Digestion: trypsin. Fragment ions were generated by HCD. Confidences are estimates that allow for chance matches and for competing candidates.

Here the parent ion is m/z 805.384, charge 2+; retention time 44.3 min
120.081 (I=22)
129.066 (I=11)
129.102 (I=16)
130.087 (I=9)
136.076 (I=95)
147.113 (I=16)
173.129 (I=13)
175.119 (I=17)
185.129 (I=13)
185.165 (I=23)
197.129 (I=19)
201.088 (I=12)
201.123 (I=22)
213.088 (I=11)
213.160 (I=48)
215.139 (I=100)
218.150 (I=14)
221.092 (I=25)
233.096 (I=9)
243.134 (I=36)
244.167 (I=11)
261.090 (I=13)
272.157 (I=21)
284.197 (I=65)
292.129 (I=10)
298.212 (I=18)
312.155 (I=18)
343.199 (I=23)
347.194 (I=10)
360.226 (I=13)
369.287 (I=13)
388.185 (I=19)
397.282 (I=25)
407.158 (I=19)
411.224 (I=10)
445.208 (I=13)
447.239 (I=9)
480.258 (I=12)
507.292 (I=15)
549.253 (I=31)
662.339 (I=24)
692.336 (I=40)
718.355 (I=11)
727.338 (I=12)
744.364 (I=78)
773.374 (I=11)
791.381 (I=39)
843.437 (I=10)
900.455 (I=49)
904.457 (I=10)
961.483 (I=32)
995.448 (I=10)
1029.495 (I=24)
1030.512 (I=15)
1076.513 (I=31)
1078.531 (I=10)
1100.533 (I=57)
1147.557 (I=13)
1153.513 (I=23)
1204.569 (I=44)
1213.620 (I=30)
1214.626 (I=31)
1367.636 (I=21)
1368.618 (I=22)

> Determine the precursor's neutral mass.
1608.753 Da, which is the difference m/z − 1.00728 multiplied by 2.

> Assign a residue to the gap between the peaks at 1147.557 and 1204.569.
A gap of 57.012 fits glycine (G), residue mass 57.021.

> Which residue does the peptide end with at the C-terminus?
K = lysine.

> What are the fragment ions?
a(2) (215.14); imm(Y) (136.08); y(12) (1204.57); y(7) (791.38); b(2) (243.13); y(9) (961.48); y(10) (1076.51); y(5) (549.25); y(6) (662.34); y(2)-NH3 (201.12); y(13) (1367.64); b(3)-H2O (388.19); int. YGAD (407.16); y(1)-H2O (129.10); y(1) (147.11); y(2) (218.15); b(4)-H2O (445.21); y(11) (1147.56); y(7)-H2O (773.37); y(8) (904.46); int. YGA (292.13); y(3) (347.19); y(1)-NH3 (130.09)

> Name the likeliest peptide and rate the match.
{"EIYGADGIELSDEAK": "99%"}
Looks chimeric with: VIAIIAEGVPENQTR (2+, m/z 805.45): y(1) (175.12); b(2) (213.16); b(3) (284.20); b(4) (397.28); y(6) (744.36); y(7) (843.44); y(8) (900.46); y(9) (1029.50); y(10) (1100.53); y(11) (1213.62)